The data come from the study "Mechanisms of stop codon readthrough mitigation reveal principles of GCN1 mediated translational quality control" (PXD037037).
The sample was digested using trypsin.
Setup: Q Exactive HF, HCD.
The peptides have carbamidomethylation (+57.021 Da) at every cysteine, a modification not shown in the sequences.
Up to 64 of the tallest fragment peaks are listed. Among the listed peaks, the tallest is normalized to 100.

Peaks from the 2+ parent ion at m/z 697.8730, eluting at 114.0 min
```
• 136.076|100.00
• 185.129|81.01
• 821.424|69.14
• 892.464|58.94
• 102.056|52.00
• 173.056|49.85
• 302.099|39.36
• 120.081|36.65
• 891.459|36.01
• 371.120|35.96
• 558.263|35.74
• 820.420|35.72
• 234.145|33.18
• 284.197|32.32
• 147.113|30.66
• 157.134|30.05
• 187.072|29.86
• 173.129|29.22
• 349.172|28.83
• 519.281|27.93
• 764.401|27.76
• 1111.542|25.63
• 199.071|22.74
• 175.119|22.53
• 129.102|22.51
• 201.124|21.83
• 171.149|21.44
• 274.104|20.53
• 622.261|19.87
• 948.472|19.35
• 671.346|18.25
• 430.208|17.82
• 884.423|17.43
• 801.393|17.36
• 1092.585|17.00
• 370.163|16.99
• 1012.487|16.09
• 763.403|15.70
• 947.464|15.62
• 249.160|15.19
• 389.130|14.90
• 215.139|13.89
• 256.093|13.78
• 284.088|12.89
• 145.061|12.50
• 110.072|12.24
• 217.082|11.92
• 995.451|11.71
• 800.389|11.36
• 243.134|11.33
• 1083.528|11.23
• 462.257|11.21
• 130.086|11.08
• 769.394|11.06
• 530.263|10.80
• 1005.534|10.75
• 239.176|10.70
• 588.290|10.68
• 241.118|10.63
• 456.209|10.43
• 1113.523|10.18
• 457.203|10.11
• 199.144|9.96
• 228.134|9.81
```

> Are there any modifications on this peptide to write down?
Nope.

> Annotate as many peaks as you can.
129.10 = y1-H2O; 130.09 = y1-NH3; 136.08 = imm Y; 147.11 = y1; 157.13 = a2; 185.13 = b2; 284.20 = b3; 769.39 = y6; 884.42 = y7; 995.45 = y8-NH3; 1012.49 = y8; 1111.54 = y9

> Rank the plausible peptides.
LAVVQDYNTLMK
Confidence: firm

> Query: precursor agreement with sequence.
The deviation from the calculated m/z of 697.8710 is +2.8 ppm.

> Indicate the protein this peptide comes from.
Dynein heavy chain, cytoplasmic (dhc-1, Q19020, Caenorhabditis elegans), residues 322 to 333.

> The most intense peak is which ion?
Peak at m/z 136.076, assigned imm Y: the immonium ion of tyrosine.